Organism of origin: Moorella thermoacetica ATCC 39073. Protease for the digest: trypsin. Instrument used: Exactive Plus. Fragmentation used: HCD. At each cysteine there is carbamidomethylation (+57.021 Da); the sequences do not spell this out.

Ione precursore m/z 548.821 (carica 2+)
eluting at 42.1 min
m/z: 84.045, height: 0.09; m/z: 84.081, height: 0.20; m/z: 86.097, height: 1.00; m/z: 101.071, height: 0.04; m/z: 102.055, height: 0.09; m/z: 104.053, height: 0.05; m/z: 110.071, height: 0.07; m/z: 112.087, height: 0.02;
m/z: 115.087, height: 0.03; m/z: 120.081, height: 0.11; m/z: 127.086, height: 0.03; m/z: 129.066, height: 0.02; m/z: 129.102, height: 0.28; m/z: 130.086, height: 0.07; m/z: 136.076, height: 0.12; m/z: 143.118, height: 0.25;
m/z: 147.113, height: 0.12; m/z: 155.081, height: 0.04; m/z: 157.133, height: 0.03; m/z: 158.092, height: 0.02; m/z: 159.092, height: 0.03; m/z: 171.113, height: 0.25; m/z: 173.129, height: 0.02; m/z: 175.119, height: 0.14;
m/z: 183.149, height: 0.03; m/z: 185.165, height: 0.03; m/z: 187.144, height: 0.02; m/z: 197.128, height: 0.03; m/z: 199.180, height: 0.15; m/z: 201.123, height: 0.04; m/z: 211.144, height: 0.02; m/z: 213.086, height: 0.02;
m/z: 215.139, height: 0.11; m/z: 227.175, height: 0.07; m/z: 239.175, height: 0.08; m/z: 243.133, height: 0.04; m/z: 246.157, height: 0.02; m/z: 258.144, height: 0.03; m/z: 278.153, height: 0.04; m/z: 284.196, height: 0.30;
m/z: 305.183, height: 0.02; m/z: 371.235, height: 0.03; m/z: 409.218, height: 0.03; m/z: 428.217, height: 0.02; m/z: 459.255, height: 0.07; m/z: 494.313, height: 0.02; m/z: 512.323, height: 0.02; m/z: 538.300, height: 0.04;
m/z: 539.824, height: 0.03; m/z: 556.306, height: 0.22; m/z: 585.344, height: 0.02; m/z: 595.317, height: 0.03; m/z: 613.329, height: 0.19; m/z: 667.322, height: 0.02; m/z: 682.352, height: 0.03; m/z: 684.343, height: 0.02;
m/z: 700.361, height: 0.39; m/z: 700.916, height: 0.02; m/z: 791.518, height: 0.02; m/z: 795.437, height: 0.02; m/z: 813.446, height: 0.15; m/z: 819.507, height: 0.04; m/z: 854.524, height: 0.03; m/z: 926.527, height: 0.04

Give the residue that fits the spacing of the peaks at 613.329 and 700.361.
Gap: 87.032 | Match: serine (S) | Residue mass: 87.032

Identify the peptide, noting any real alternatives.
GILLSGPPGTGK
Chance of being right: 99%

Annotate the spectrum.
  147.11 y1
  305.18 y3
  459.26 y5
  556.31 y6
  613.33 y7
  700.36 y8
  813.45 y9
  926.53 y10
  171.11 b2
  284.20 b3
  129.10 y1-H2O
  130.09 y1-NH3
  538.30 y6-H2O
  595.32 y7-H2O
  682.35 y8-H2O
  795.44 y9-H2O
  143.12 a2
  127.09 int GP-CO
  155.08 int GP
  173.13 int LS-CO
  199.18 int IL-CO
  201.12 int LS
  227.18 int IL
  258.14 int LSG
  84.08 Imm-K-NH3
  86.10 Imm-L/I